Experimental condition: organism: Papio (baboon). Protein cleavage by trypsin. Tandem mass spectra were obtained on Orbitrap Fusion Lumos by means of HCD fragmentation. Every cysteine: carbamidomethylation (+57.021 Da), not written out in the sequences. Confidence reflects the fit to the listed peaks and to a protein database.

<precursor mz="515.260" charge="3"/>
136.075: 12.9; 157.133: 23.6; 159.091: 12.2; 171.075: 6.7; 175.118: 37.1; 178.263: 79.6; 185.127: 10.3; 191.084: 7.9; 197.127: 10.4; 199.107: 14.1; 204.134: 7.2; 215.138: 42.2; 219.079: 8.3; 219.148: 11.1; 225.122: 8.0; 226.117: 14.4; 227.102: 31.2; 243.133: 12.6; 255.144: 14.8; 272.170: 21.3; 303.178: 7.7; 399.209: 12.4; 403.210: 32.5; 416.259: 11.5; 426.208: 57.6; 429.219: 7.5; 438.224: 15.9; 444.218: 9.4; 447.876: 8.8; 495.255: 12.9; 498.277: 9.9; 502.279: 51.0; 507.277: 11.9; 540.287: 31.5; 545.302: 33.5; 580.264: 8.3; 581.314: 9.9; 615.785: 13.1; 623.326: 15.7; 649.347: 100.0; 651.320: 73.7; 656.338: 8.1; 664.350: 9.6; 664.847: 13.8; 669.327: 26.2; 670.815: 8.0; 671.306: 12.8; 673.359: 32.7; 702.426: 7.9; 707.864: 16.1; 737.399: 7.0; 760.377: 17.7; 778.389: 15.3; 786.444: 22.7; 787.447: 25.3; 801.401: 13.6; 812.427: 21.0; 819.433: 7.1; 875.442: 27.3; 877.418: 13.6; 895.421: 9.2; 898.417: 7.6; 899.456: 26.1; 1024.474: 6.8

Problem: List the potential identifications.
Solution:
1. ESARPQPEFVMPR (99%)

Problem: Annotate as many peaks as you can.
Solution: y1 = 175.118; y2 = 272.170; y3 = 403.210; y4 = 502.279; y5 = 649.347; y6 = 778.389; y7 = 875.442; y7²⁺ = 438.224; y11²⁺ = 664.350; y12²⁺ = 707.864; b4 = 444.218; b6 = 669.327; b8 = 895.421; y2-NH3 = 255.144; y4-NH3²⁺ = 243.133; y6-H2O = 760.377; y7-H2O²⁺ = 429.219; b4-H2O = 426.208; b6-H2O = 651.320; b8-H2O = 877.418; b9-H2O = 1024.474; internal PE-CO = 199.107; internal PQ = 226.117; internal PE = 227.102; y11²⁺ isotope = 664.847

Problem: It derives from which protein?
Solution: ATCAY kinesin light chain interacting caytaxin (ATCAY, A0A0A0MWS6, Papio anubis), residues 333 to 345.